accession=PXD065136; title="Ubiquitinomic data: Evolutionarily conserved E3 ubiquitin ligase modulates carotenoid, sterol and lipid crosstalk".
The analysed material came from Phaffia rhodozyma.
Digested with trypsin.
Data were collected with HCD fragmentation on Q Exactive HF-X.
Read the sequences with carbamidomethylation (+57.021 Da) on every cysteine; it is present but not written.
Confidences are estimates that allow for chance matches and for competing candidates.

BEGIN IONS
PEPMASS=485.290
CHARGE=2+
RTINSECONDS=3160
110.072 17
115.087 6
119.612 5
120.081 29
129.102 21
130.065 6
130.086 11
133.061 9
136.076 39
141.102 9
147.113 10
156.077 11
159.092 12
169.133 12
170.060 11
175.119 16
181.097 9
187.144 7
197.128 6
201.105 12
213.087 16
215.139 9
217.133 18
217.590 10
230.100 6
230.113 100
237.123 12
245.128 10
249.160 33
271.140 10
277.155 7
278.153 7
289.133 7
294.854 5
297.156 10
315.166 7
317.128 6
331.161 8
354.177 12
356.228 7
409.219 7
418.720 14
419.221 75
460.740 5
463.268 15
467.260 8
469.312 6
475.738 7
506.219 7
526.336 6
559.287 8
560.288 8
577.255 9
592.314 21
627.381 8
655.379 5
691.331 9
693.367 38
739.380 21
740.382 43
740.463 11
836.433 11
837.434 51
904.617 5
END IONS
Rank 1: LK(gg)LGITPN
Reliability: 0.99
Explained intensity: 17% | Bond coverage: 6 of 7 | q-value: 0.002 | Peptide ends: one end was not made by the enzyme
Peaks accounted for:
133.06: y1
213.09: y2-NH3
230.11: y2
331.16: y3
356.23: b2
469.31: b3
526.34: b4
740.46: b6